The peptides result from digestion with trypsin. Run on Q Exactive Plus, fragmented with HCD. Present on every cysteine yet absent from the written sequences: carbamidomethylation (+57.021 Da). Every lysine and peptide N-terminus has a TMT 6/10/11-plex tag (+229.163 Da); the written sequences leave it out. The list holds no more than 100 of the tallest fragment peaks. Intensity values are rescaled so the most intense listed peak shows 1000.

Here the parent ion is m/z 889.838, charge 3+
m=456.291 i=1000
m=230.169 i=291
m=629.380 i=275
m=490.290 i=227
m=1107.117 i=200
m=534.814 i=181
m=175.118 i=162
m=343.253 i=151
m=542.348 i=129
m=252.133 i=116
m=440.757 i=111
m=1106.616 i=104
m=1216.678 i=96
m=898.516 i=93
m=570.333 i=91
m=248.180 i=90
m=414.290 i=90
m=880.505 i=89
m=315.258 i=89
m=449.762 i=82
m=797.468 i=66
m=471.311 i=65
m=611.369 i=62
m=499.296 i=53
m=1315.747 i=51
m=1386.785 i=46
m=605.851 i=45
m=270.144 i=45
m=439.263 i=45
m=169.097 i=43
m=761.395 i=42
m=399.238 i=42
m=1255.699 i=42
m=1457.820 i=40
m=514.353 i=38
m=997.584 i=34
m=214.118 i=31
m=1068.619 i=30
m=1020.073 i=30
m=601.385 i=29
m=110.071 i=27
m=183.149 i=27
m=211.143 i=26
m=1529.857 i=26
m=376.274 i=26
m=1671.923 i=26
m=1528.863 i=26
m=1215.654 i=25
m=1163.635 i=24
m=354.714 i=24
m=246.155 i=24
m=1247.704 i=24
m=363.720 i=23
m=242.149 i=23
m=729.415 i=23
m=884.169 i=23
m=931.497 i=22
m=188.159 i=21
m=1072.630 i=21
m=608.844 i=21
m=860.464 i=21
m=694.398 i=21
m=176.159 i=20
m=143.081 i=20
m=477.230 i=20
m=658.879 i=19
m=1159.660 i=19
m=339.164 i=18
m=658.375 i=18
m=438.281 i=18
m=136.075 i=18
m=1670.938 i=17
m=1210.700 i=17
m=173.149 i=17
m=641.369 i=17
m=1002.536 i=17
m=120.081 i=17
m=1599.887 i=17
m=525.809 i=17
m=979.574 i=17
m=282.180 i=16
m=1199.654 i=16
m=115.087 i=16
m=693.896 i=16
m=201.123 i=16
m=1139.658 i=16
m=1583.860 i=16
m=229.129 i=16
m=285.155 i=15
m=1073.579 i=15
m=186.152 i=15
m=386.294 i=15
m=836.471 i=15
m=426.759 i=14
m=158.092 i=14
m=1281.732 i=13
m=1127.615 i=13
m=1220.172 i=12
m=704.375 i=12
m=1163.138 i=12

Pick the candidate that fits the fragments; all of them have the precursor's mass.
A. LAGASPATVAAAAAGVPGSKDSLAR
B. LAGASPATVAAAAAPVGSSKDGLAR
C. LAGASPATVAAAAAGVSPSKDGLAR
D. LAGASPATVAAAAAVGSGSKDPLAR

LAGASPATVAAAAAVGSGSKDPLAR, choice D. Match counts for b and y ions: 27 for A, 26 for B, 28 for C and 32 for D.

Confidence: very high, 99%
Assigned peaks: internal AA-CO = 115.09, internal AA = 143.08, y1-NH3 = 158.09, internal PA = 169.10, y1 = 175.12, internal PL-CO = 183.15, internal TV = 201.12, internal PL = 211.14, internal AAA = 214.12, y2-NH3 = 229.13, whole tag = 230.17, internal VAA = 242.15, y2 = 246.16, internal PAT-H2O = 252.13, internal PAT = 270.14, internal PLA = 282.18, internal AAAA = 285.16, a1 = 315.26, b1 = 343.25, a2 = 386.29, b2 = 414.29, y4-H2O = 438.28, y4-NH3 = 439.26, y4 = 456.29, b3 = 471.31, a4 = 514.35, b4 = 542.35, a5 = 601.39, y10++ = 608.84, b5-H2O = 611.37, b5 = 629.38, y11++ = 658.38, y11++ isotope = 658.88, y12++ = 693.90, y12++ isotope = 694.40, y13++ = 729.42, b7 = 797.47, b8-H2O = 880.51, parent-NH3+++ = 884.17, b8 = 898.52, b9-H2O = 979.57, b9 = 997.58, y20++ = 1020.07, b10 = 1068.62, y8 = 1072.63, b21++ = 1106.62, b21++ isotope = 1107.12, y23++ = 1127.62, b11 = 1139.66, y9 = 1159.66, y24++ = 1163.14, y24++ isotope = 1163.64, y10-NH3 = 1199.65, b12 = 1210.70, y10 = 1216.68, b13 = 1281.73, y11 = 1315.75, y12 = 1386.79, y13 = 1457.82, y14 = 1528.86, y14 isotope = 1529.86, y15 = 1599.89, y16 = 1670.94